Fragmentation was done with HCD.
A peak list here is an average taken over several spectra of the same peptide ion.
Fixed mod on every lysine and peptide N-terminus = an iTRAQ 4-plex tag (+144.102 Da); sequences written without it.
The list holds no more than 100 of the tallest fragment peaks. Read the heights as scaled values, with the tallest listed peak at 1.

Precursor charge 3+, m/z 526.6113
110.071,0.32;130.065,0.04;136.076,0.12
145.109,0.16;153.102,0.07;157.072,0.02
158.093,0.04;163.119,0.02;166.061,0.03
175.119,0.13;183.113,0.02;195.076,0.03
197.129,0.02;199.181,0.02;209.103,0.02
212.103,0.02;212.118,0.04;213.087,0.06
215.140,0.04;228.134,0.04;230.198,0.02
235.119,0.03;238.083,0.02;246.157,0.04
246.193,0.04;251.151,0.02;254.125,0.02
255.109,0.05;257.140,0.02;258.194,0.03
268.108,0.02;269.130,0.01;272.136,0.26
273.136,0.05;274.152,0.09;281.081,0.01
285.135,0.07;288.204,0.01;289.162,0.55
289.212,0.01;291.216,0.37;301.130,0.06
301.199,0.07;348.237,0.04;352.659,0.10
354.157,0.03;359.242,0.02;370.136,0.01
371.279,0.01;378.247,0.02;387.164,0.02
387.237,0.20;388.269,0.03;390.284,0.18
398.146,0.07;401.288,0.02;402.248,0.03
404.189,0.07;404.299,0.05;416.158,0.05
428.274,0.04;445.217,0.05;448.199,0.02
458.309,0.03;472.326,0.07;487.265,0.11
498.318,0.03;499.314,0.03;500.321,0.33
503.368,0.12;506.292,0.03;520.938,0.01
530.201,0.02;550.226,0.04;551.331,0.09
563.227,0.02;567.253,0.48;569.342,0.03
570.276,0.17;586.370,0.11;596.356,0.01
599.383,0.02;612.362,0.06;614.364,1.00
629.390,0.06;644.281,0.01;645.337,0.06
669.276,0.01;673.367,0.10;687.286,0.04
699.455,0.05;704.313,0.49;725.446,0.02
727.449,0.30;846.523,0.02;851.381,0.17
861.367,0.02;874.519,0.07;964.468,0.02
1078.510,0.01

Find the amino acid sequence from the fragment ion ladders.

The 3+ precursor ion, m/z 526.6113, has neutral mass 1576.812 Da.

From a start of water plus a proton (19.018), the y ions read from the C-terminal end:
y1 175.119: +156.101 = R
y2 289.162: +114.043 = N
y3 404.189: +115.027 = D
y4 567.253: +163.064 = Y
y5 704.313: +137.060 = H
y6 851.381: +147.068 = F
y7 964.468: +113.087 = L/I
y8 1078.510: +114.042 = N
What is left from the last y ion to MH+: 499.31 = a gap, left open

For the b series, read from the N-terminus and start from a proton (1.007):
b1 274.152: +273.145 = E with the terminal +144.10
b2 387.237: +113.085 = L/I
b3 500.321: +113.084 = L/I
b4 614.364: +114.043 = N
b5 727.449: +113.085 = L/I
b6 874.519: +147.070 = F

The peptide comes out as ELLNIFHYDNR, calculated mass 1576.812 Da. These steps cannot tell L from I.

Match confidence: secure
Peak assignments: H immonium at 110.071; Y immonium at 136.076; tag ion at 145.109; y1-NH3 at 158.093; y1 at 175.119; int(LN) at 228.134; a1 at 246.157; int(FH-CO) at 257.140; y2-NH3 at 272.136; int(HY-CO) at 273.136; b1 at 274.152; int(FH) at 285.135; y2 at 289.162; int(HY) at 301.130; y5++ at 352.659; a2 at 359.242; y3-NH3 at 387.164; b2 at 387.237; y3 at 404.189; int(HYD) at 416.158; int(FHY) at 448.199; a3 at 472.326; b3 at 500.321; b7++ at 506.292; precursor-NH3+++ at 520.938; int(HYDN) at 530.201; y4-NH3 at 550.226; int(FHYD) at 563.227; y4 at 567.253; a4 at 586.370; b4-H2O at 596.356; b4 at 614.364; b9++ at 645.337; y5-NH3 at 687.286; a5 at 699.455; y5 at 704.313; b5 at 727.449; a6 at 846.523; y6 at 851.381; b6 at 874.519; y7 at 964.468; y8 at 1078.510